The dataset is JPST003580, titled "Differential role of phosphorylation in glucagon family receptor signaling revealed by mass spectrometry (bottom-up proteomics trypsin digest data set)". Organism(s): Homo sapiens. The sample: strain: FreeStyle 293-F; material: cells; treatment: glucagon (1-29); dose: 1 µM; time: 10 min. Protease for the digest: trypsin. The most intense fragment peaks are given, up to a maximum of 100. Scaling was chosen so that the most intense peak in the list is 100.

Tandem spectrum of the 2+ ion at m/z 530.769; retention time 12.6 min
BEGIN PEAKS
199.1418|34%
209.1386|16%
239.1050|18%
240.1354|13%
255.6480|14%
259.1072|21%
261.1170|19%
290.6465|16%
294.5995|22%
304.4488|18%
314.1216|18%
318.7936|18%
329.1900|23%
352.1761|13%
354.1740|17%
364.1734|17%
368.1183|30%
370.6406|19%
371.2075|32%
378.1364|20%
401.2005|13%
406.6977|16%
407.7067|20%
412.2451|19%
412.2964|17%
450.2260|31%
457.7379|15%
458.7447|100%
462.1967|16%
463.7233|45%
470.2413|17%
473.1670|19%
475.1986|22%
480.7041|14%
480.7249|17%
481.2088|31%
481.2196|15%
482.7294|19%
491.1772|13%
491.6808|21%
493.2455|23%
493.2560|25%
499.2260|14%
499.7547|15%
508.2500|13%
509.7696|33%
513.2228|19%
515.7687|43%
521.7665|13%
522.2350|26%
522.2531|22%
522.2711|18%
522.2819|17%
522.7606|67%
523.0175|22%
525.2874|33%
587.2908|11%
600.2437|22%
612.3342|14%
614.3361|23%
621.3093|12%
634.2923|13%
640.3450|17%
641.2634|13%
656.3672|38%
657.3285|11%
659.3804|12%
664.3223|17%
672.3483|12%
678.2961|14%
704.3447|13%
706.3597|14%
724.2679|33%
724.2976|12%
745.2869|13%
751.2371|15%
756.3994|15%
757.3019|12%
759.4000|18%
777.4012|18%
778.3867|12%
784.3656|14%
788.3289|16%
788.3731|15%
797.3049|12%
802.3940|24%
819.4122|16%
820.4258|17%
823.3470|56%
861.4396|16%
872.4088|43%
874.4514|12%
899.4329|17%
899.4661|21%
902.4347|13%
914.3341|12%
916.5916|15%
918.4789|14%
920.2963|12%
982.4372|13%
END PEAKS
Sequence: [Carbamidomethyl]-SPYGGGRPGR
How sure: 90%
Theoretical neutral mass: 1059.5210 Da
Cleavages seen: 5 of 9
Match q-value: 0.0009
Protein: Small ribosomal subunit protein uS4 (RPS9, P46781)
Taxon: Homo sapiens
Neutral mass: 1059.523 Da
Residues the ladder does not order: G5-R7, P8-R10
Peak assignments: 329.1900 y3 | 656.3672 y7 | 819.4122 y8 | 458.7447 y9++ | 462.1967 b4 | 525.2874 y5-NH3 | 802.3940 y8-NH3 | 899.4329 y9-NH3 | 450.2260 y9-NH3++ | 521.7665 prec-H2O++ | 522.2531 prec-NH3++